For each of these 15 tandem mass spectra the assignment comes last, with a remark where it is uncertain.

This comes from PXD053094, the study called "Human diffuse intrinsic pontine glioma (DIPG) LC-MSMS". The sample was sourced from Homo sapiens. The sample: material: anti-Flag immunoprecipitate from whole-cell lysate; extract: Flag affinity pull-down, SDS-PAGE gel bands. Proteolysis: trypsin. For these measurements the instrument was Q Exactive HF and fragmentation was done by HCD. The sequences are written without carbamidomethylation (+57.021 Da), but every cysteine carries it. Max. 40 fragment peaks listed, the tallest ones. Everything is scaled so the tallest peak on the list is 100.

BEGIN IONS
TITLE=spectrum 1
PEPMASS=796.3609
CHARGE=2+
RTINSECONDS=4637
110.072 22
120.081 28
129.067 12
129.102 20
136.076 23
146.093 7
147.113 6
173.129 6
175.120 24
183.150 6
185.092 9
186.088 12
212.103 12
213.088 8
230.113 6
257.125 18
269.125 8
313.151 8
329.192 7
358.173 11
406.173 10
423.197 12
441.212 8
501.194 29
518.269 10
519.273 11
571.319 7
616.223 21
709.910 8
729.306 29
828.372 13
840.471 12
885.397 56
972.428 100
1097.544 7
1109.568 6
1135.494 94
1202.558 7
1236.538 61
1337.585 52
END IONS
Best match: no peptide assigned

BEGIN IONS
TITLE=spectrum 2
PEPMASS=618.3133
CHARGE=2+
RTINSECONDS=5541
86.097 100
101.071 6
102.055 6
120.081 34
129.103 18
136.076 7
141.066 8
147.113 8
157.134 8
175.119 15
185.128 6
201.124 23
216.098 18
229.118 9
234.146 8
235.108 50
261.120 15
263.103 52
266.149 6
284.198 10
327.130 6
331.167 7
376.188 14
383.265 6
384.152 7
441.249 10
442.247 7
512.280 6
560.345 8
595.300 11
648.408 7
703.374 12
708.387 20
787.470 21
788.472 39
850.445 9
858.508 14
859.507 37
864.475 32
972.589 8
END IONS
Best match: no confident match

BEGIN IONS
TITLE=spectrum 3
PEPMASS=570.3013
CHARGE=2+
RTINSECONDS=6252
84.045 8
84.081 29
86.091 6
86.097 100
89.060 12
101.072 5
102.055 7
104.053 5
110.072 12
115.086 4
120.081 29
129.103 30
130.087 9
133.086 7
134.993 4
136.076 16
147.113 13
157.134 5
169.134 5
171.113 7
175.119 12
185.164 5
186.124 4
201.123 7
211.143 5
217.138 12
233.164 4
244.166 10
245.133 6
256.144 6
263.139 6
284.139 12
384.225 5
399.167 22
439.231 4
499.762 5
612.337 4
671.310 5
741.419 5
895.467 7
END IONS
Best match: unknown

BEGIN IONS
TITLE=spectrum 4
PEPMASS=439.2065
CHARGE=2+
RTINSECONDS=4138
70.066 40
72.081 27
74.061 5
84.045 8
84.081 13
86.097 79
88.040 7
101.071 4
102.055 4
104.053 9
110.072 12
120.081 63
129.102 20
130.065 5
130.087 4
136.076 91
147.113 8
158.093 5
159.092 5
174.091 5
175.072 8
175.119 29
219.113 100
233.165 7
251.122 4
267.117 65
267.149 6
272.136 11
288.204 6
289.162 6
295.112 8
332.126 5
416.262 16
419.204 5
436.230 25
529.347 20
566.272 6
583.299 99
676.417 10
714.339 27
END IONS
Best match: no peptide assigned

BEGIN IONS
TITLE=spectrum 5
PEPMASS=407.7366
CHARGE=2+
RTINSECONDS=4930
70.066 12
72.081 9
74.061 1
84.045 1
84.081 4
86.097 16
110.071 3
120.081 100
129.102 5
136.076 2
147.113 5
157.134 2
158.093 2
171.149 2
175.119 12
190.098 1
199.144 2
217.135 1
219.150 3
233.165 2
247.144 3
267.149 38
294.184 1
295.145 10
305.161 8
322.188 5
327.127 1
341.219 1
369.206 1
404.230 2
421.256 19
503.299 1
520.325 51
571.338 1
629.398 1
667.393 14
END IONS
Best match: no confident match

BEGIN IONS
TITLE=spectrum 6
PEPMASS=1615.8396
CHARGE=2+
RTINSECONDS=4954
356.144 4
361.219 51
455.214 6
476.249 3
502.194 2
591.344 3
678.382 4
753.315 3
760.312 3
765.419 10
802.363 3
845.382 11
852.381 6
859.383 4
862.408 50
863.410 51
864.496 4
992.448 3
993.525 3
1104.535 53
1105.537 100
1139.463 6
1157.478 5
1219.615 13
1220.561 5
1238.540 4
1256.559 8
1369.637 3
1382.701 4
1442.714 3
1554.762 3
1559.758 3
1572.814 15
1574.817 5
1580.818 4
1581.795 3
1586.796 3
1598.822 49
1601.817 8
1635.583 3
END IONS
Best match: none found

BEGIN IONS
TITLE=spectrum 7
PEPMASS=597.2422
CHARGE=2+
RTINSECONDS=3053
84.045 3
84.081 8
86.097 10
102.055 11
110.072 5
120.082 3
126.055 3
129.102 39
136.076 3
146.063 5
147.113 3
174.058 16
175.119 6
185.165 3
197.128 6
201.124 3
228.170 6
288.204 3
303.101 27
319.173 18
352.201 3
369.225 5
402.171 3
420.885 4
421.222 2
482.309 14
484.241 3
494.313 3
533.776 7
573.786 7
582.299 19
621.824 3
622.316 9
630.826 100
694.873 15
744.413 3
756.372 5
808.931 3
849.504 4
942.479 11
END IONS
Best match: unidentified

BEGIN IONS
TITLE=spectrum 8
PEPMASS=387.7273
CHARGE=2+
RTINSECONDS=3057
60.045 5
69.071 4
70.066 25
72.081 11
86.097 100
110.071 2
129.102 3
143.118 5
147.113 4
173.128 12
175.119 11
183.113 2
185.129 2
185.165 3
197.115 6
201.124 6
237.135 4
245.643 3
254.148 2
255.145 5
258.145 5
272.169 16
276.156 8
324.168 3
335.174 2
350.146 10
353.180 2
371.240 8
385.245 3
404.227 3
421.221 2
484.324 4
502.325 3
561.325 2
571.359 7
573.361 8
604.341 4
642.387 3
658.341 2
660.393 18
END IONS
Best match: GLSLSAAR
Estimated confidence: possible
Competing matches: TVIGSAAR (unlikely)
The evidence is split between these peptides.
Peaks accounted for, taking the likeliest candidate: 60.045 is imm S, 86.097 is imm L/I, 143.118 is a2, 175.119 is y1, 258.145 is b3, 404.227 is y4, 604.341 is y6

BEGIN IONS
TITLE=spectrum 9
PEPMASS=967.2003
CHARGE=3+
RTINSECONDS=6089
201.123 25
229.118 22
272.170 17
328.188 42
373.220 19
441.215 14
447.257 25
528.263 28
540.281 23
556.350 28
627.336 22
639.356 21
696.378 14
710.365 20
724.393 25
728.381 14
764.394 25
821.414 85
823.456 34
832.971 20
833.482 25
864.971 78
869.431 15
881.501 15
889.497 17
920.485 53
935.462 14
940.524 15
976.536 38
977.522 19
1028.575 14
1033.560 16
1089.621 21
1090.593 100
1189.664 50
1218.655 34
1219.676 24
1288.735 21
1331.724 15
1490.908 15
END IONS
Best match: none found

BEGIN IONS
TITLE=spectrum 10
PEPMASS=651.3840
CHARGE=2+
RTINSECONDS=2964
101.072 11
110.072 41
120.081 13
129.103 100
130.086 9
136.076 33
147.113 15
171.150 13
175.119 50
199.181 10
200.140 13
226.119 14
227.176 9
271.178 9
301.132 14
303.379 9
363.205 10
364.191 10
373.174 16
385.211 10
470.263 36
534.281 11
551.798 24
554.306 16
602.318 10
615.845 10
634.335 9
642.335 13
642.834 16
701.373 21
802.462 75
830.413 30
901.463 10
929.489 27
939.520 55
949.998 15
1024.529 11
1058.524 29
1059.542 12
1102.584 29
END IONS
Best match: unidentified

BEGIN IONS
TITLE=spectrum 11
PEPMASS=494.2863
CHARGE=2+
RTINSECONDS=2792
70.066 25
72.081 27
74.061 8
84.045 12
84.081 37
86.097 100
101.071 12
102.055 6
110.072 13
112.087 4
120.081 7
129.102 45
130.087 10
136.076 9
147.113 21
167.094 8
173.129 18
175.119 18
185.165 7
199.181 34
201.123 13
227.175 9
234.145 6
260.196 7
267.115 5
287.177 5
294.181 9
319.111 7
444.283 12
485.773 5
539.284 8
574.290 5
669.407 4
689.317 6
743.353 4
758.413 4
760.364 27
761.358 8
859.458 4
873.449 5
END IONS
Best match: KTWQPLSK
Estimated confidence: probable
Competing matches: none in contention
Chemical formula: C46H74N12O12; Calculated mass: 986.5549 Da; Protein's organism: Homo sapiens
Peaks accounted for: 70.066 is imm P, 74.061 is imm T, 84.045 is imm Q-17, 84.081 is imm K-17, 86.097 is imm L/I, 101.071 is imm Q, 129.102 is y1-18, 130.087 is y1-17, 147.113 is y1, 234.145 is y2, 444.283 is y4, 485.773 is precursor-17(2+), 758.413 is y6, 859.458 is y7

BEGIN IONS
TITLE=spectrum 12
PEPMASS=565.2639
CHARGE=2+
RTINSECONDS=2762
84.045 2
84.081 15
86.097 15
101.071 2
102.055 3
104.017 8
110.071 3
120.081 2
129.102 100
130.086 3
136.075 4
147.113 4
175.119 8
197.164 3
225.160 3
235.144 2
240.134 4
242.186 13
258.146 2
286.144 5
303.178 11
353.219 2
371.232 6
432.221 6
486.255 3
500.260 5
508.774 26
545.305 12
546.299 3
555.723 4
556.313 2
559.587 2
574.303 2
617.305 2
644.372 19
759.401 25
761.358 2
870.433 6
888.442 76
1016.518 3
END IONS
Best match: no confident match

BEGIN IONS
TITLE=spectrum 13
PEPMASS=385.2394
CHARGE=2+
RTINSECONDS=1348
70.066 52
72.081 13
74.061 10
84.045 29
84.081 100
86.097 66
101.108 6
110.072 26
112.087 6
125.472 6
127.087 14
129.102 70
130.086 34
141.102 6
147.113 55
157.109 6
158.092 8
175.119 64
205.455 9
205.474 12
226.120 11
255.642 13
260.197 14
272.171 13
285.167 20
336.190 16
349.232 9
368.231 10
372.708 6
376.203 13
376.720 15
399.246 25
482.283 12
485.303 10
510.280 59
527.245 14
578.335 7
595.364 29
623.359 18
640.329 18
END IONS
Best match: no peptide assigned

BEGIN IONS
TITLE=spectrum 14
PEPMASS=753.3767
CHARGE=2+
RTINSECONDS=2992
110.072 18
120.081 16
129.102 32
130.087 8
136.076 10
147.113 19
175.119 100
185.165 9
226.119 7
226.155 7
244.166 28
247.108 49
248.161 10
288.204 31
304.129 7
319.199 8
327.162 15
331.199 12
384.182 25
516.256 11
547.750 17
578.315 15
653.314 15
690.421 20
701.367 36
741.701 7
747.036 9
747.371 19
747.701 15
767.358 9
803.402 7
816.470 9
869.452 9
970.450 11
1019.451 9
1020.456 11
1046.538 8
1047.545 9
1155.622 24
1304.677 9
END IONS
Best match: unknown

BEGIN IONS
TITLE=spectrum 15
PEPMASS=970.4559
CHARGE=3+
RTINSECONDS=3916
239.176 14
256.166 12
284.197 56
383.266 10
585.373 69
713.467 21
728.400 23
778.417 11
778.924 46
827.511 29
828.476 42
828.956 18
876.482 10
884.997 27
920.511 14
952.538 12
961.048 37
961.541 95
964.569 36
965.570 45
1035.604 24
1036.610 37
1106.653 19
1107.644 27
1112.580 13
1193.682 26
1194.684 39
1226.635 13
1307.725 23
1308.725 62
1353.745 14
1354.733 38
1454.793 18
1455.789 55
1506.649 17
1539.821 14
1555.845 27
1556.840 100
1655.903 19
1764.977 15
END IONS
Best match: unidentified